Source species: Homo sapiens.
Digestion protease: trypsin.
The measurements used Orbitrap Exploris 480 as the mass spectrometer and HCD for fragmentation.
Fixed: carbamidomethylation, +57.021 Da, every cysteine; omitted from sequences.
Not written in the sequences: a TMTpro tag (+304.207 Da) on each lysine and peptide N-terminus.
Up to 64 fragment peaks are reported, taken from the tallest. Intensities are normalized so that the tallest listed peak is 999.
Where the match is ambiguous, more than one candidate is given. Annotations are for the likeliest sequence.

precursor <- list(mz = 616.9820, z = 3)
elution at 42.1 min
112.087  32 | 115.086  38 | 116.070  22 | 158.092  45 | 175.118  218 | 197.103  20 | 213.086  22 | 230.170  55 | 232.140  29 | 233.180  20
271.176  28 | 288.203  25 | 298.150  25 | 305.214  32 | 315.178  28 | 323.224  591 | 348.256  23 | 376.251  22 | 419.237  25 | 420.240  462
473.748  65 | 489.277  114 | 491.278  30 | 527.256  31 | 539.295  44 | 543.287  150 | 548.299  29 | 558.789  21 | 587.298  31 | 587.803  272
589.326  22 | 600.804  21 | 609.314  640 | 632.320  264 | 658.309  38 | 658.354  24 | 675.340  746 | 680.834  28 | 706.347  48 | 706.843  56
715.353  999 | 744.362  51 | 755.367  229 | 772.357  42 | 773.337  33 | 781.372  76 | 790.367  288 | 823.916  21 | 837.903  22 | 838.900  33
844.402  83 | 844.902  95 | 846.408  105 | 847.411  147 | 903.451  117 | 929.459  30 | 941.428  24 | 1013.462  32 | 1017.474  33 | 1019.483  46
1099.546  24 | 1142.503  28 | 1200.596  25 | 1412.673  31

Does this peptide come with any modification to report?
Modified: yes (deamidation on N3 and deamidation on N8).

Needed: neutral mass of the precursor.
1847.924 Da, from (m/z − 1.00728) × 3.

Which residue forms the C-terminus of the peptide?
R = arginine.

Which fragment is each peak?
| m/z | ion |
|---|---|
| 175.118 | y1 +R |
| 288.203 | y2 +L |
| 489.277 | y4 +SN |
| 675.340 | y6 +GE |
| 790.367 | y7 +N[Deamidated] |
| 903.451 | y8 +L |
| 558.789 | y10(2+) +GR |
| 609.314 | y11(2+) +T |
| 715.353 | y13(2+) +PN[Deamidated] |
| 420.240 | b1 +D |
| 632.320 | b3 +PN[Deamidated] |
| 473.748 | b6(2+) +TGR |
| 587.803 | b8(2+) +LN[Deamidated] |
| 680.834 | b10(2+) +GE |
| 781.372 | b12(2+) +SN |
| 158.092 | y1-17 |
| 271.176 | y2-17 |
| 658.309 | y6-17 |
| 772.357 | y7-18 |
| 773.337 | y7-17 |
| 1099.546 | y10-17 |
| 1200.596 | y11-17 |
| 600.804 | y11-17(2+) |
| 1412.673 | y13-17 |
| 706.347 | y13-18(2+) |
| 706.843 | y13-17(2+) |
| 929.459 | b6-17 |
| 213.086 | internal PN[Deamidated] |
| 315.178 | internal TGR |
| 527.256 | internal PN[Deamidated]TGR |
| 112.087 | imm R-17 |
| 305.214 | whole tag |

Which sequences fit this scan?
DPN[Deamidated]TGRLN[Deamidated]GESNLR
Probability: 98%

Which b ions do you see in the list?
b1, b3, b6, b8, b10 and b12.

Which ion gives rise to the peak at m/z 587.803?
What appears at m/z 587.803 is b8(2+), namely the first 8 residues (DPNTGRLN), charge 2+.